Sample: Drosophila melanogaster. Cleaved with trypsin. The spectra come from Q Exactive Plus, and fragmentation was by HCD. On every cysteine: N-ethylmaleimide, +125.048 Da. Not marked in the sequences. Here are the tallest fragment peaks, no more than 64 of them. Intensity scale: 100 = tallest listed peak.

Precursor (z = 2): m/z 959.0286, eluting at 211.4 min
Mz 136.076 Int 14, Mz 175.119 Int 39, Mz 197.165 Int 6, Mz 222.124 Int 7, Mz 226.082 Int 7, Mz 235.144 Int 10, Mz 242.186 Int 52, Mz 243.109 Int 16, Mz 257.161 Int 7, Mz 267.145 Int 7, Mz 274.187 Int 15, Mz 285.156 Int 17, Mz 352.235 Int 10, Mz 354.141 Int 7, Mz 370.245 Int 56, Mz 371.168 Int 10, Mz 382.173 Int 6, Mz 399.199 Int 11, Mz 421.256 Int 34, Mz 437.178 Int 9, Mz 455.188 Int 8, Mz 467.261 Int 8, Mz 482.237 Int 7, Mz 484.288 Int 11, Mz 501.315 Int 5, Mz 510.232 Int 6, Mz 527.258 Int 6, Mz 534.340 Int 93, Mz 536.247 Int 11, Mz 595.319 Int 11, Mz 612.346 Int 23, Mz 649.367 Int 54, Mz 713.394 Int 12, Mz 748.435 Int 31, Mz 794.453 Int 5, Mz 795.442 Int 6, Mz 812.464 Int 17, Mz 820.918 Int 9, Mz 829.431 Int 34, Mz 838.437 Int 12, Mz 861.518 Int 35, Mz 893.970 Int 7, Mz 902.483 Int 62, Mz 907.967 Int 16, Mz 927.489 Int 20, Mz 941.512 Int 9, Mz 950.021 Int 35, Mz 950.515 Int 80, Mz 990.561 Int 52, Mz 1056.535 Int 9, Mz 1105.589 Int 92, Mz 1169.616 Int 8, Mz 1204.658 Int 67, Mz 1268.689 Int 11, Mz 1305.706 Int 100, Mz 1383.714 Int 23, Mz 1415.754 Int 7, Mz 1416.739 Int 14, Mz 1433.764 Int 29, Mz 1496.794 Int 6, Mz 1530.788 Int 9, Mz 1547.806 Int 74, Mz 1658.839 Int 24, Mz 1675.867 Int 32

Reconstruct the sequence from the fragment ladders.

The precursor m/z of 959.0286 at charge 2+ translates to a neutral mass of 1916.043 Da.

y series (read from the C-terminus; start 19.018, water plus a proton):
y1 175.119: +156.101 = R
y2 274.187: +99.068 = V
y3 421.256: +147.069 = F
y4 534.340: +113.084 = L/I
y5 649.367: +115.027 = D
y6 748.435: +99.068 = V
y7 861.518: +113.083 = L/I
y8 990.561: +129.043 = E
y9 1105.589: +115.028 = D
y10 1204.658: +99.069 = V
y11 1305.706: +101.048 = T
y12 1433.764: +128.058 = Q
y13 1547.806: +114.042 = N
y14 1675.867: +128.061 = Q
The whole peptide (MH+) lies 241.18 above the last y ion, matching a mass that would fit K + L/I

b ladder from the N-terminus, baseline proton = 1.007:
b2 242.186: +241.179 = a mass that would fit K + L/I
b3 370.245: +128.059 = Q
b4 484.288: +114.043 = N
b5 612.346: +128.058 = Q
b6 713.394: +101.048 = T
b7 812.464: +99.070 = V
b8 927.489: +115.025 = D
b9 1056.535: +129.046 = E
b10 1169.616: +113.081 = L/I
b11 1268.689: +99.073 = V
b12 1383.714: +115.025 = D
b13 1496.794: +113.080 = L/I
Last b ion to whole peptide (MH+, less water): 402.25 = an unassigned stretch

From these steps alone: {241.179}QNQTVDELVDLFVR. L = Leu or Ile.

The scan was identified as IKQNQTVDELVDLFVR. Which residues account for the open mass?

241.179 = IK (calculated 241.179)
The peptide's calculated mass is 1916.037 Da.

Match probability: 99%
Explained peaks:
  1305.706 y11
  534.340 y4
  1105.589 y9
  950.515 prec-NH3++
  1547.806 y13
  1204.658 y10
  902.483 y15++
  370.245 b3
  649.367 y5
  242.186 b2
  990.561 y8
  175.119 y1
  950.021 prec-H2O++
  861.518 y7
  829.431 y14-H2O++
  421.256 y3
  1675.867 y14
  748.435 y6
  1433.764 y12
  1658.839 y14-NH3
  612.346 b5
  1383.714 b12
  927.489 b8
  812.464 b7
  243.109 internal QN
  274.187 y2
  1416.739 y12-NH3
  713.394 b6
  838.437 y14++
  484.288 b4
  595.319 b5-NH3
  1268.689 b11
  371.168 internal QNQ
  352.235 b3-H2O
  1056.535 b9
  1530.788 y13-NH3
  467.261 b4-NH3
  1169.616 b10
  893.970 y15-NH3++
  1415.754 y12-H2O
  257.161 y2-NH3
  795.442 b7-NH3
  1496.794 b13
  794.453 b7-H2O